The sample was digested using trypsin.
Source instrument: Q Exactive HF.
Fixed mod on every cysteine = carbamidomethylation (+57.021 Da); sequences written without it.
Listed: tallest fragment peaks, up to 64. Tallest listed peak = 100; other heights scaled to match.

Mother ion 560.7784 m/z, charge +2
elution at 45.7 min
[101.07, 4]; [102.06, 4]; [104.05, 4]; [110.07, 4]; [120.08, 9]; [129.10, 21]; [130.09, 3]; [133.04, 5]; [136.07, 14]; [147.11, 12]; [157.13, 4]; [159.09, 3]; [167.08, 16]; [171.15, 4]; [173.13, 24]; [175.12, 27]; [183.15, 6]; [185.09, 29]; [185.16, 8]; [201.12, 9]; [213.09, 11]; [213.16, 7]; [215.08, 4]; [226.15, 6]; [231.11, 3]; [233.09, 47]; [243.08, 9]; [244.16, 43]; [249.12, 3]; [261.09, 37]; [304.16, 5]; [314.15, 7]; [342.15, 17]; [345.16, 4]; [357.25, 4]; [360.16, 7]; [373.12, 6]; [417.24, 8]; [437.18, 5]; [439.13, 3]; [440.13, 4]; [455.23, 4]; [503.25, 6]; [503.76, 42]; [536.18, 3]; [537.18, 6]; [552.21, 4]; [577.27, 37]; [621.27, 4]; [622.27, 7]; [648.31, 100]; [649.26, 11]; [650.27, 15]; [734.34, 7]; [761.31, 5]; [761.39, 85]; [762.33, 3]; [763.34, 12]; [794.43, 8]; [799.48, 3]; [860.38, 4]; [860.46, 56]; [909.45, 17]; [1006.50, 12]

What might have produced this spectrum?
EMVLACLER
Assignment confidence: 99%
Could also be: nothing close

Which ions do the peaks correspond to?
175.12  y1
304.16  y2
417.24  y3
577.27  y4
648.31  y5
761.39  y6
860.46  y7
261.09  b2
360.16  b3
243.08  b2-H2O
342.15  b3-H2O
455.23  b4-H2O
102.06  a1
233.09  a2
185.16  int. VL-CO
213.16  int. VL
231.11  int. MV
345.16  int. LAC
104.05  imm(M)
133.04  imm(C(cam))

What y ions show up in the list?
y1, y2, y3, y4, y5, y6 and y7.

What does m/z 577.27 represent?
The peak at m/z 577.27 belongs to y4, i.e. the last 4 residues (CLER), charge 1+.

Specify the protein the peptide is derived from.
Uncharacterized protein LOC116306451 (LOC116306451, A0A6P8J2T4, Actinia tenebrosa), residues 142 to 150.

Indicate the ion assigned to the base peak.
m/z 648.31: y5, the last 5 residues (ACLER), charge 1+.